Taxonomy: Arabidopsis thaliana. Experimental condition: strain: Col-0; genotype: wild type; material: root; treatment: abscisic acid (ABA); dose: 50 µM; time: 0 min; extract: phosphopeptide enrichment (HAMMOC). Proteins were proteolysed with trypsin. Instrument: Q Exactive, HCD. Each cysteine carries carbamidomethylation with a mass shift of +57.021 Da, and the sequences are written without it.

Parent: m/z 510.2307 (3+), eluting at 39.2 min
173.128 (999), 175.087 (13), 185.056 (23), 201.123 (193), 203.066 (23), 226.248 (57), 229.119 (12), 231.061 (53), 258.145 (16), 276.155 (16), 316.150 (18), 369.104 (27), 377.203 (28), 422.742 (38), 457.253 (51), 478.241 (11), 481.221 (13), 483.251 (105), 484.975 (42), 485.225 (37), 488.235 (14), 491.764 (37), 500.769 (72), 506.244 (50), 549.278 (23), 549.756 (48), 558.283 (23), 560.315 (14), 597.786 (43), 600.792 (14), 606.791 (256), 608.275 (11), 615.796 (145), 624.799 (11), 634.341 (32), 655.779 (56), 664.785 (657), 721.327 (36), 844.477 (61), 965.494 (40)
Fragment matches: y2 +EK 276.155 | y3 +T 377.203 | y4 +E 506.244 | y5 +K 634.341 | y7 +PL 844.477 | y7^2 422.742 | y9^2 +SS(+79.97) 549.756 | y11^2 +DD 664.785 | y12^2 +L 721.327 | y12^3 481.221 | b2 +SL 201.123 | b3 +D 316.150 | y2-18 258.145 | y4-18 488.235 | y8-98^2 457.253 | y9-98^2 500.769 | y10-98^2 558.283 | y11-98^2 615.796 | y11-18^2 655.779 | a2 173.128 | internal DS-18 185.056 | internal DS 203.066 | internal LD 229.119 | internal DD 231.061
Hits:
#1 SLDDSS(+79.97)PLKETEK [0.98]
Formula: C60H102N15O29P
Monoisotopic mass: 1527.6705 Da
Bonds covered: 9 of 12
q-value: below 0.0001
Neutral mass: 1527.670 Da
Order not shown by the fragments: S5-S6, P7-L8, E12-K13